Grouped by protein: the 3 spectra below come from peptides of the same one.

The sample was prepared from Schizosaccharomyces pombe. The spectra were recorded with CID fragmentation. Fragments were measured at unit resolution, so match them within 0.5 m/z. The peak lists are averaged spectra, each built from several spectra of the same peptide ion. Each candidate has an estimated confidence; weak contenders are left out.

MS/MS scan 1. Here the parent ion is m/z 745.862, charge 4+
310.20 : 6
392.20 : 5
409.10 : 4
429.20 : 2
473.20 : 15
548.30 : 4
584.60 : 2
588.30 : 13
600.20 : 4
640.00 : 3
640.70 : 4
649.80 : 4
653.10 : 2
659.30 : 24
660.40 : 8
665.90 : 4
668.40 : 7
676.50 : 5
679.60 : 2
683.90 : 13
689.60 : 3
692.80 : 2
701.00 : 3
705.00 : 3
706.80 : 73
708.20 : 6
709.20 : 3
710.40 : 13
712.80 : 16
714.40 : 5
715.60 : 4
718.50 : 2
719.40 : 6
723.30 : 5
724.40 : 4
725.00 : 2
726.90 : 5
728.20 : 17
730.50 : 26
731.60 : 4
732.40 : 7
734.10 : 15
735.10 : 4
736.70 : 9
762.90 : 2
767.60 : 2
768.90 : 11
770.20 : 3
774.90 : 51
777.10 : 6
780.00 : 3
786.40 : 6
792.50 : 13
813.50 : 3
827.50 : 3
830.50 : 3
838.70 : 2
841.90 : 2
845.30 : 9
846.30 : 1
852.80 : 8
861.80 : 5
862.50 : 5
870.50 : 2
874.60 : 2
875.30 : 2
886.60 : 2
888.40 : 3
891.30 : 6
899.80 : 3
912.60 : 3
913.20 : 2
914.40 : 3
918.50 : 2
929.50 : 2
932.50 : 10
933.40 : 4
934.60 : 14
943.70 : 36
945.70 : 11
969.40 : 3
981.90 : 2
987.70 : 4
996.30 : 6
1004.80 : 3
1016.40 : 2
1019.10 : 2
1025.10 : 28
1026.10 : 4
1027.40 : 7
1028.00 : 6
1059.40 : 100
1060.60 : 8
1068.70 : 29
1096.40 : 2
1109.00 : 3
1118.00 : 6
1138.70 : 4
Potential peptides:
1) IIDHIDYVESLIHSSYYSVSADYYK: near certain, 99%
Assigned peaks:
y2 310.20
y3 473.20
y4 588.30
y5 659.30
y5 M+1 660.40
b17+++ 683.90
b12++ 706.80
b18+++ 712.80
b13++ 774.90
y7 845.30
y7 M+1 846.30
b7 870.50
y8-H2O 914.40
y8 932.50
y8 M+1 933.40
b16-H2O++ 934.60
b16++ 943.70
b24+++ 945.70
b17++ 1025.10
b18-H2O++ 1059.40
b18++ 1068.70
b19++ 1118.00

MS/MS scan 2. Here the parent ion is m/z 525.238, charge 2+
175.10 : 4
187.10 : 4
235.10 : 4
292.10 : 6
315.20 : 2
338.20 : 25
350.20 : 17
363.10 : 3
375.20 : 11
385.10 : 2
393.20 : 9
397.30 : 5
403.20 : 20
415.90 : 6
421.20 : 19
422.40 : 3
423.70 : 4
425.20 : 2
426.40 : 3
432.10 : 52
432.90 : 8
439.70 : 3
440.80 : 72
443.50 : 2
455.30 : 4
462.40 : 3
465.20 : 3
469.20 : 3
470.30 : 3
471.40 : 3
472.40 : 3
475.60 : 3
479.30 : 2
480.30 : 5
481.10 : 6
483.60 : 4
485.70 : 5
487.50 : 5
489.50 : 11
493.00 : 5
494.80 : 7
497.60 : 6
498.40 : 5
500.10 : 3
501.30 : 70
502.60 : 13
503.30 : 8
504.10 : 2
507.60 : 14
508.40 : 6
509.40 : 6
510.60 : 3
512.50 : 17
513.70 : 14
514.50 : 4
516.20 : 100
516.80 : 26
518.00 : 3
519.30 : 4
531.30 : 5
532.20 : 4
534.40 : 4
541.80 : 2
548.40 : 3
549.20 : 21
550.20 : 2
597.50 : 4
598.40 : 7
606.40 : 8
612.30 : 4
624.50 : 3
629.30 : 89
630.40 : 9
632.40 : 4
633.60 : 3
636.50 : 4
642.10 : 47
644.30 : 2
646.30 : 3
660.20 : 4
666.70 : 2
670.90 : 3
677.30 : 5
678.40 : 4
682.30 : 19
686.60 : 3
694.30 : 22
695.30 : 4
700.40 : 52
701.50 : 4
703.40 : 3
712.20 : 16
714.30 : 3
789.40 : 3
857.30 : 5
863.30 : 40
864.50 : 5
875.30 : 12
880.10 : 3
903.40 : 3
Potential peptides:
1) ADYAQYYR: near certain, 99%
Assigned peaks:
y1 175.10
b2 187.10
y2 338.20
b3 350.20
a4 393.20
b4-H2O 403.20
b4 421.20
b4 M+1 422.40
y6++ 432.10
y3 501.30
parent-H2O++ 516.20
b5-H2O 531.30
b5 549.20
b5 M+1 550.20
y4 629.30
y4 M+1 630.40
b6-H2O 694.30
y5 700.40
y5 M+1 701.50
b6 712.20
y6 863.30
b7 875.30

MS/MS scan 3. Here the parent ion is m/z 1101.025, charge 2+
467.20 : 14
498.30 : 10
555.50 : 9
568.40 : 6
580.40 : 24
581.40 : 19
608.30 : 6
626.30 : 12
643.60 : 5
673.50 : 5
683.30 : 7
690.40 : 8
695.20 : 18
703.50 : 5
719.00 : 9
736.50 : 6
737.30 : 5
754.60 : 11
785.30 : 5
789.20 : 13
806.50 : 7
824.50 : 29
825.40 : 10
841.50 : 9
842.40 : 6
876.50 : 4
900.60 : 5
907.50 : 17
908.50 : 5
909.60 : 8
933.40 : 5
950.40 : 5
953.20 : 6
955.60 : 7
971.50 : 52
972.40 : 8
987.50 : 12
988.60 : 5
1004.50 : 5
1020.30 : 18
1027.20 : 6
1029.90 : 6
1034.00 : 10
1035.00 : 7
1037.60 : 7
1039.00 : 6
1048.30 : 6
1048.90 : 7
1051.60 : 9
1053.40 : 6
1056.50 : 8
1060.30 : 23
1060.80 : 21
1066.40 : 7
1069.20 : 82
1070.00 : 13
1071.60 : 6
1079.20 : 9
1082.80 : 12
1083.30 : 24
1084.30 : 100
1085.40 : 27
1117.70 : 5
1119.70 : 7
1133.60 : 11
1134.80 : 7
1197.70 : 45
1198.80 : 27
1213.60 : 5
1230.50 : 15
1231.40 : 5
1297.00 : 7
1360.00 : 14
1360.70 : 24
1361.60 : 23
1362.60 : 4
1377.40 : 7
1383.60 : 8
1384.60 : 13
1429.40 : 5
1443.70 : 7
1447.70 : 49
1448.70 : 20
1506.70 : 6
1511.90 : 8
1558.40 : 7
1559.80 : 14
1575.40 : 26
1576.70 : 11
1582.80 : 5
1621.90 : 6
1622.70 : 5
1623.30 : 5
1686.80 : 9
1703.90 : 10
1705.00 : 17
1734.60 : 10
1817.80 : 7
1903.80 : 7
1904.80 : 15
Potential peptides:
1) APESLQQSYILM[Oxidation]EDLYER: near certain, 99%
Assigned peaks:
y3 467.20
b5 498.30
y4 580.40
b6-H2O 608.30
b6 626.30
y5 695.20
b7-H2O 736.50
b7 754.60
y6-H2O 806.50
y6 or b8-NH3 824.50
b8 841.50
b8 M+1 842.40
y7 971.50
y7 M+1 972.40
b9-NH3 987.50
b9-NH3 M+1 988.60
b9 1004.50
y8 1084.30
y8 M+1 1085.40
b10 1117.70
y9 1197.70
y9 M+1 1198.80
b11-NH3 1213.60
b11 1230.50
b11 M+1 1231.40
y10 1360.70
y10 M+1 1361.60
y11 1447.70
y11 M+1 1448.70
b13 1506.70
b14 1621.90
y13-NH3 1686.80
y13 1703.90
b15 1734.60
y15 1903.80

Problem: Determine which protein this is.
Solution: Probable 26S proteasome regulatory subunit rpn9 (rpn9, Q9US13).

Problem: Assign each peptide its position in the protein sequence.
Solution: APESLQQSYILMEDLYER (20-37), IIDHIDYVESLIHSSYYSVSADYYK (146-170), ADYAQYYR (173-180).

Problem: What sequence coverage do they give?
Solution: 51 out of 381 residues (13%).